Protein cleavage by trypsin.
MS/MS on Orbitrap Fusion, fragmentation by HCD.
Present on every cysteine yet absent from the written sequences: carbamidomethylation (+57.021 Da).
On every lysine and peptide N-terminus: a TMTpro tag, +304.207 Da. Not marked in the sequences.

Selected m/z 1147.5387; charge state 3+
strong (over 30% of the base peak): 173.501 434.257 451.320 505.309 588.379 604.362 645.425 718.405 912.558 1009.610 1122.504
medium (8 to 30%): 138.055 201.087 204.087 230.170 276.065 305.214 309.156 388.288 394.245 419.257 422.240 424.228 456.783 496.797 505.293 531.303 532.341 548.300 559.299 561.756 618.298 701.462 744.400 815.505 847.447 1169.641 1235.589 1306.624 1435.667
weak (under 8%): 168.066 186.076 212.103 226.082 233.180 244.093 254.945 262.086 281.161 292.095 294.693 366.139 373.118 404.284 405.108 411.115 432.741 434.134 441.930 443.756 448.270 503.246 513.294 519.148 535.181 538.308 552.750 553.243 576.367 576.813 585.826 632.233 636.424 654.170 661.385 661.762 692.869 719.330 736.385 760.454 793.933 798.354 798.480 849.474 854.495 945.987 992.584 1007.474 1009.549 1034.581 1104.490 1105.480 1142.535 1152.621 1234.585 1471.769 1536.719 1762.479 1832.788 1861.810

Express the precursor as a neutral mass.
3439.594 Da [(m/z − 1.00728) × 3].

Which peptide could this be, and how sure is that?
EAVNECDIAETCTGDSSQCPPNLHK
Confidence: 0.99

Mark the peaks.
- 451.320: y1
- 588.379: y2
- 294.693: y2++
- 701.462: y3
- 815.505: y4
- 912.558: y5
- 456.783: y5++
- 1009.610: y6
- 505.309: y6++
- 1169.641: y7
- 692.869: y9++
- 1471.769: y10
- 736.385: y10++
- 434.257: b1
- 505.293: b2
- 604.362: b3
- 718.405: b4
- 847.447: b5
- 1007.474: b6
- 1122.504: b7
- 1235.589: b8
- 1306.624: b9
- 1435.667: b10
- 1536.719: b11
- 798.480: y4-NH3
- 448.270: y5-NH3++
- 992.584: y6-NH3
- 496.797: y6-NH3++
- 1152.621: y7-NH3
- 576.813: y7-NH3++
- 1104.490: b7-H2O
- 1105.480: b7-NH3
- 576.367: a3
- 201.087: internal AE
- 212.103: internal PN
- 226.082: internal NE-H2O
- 244.093: internal NE
- 262.086: internal TC
- 276.065: internal CD
- 309.156: internal PPN
- 405.108: internal ECD
- 422.240: internal PPNL
- 434.134: internal CTGD
- 519.148: internal NECD
- 559.299: internal PPNLH
- 305.214: cleaved tag

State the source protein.
ADAM metallopeptidase domain 11 (Adam11, D4A6U1), residues 470 to 494.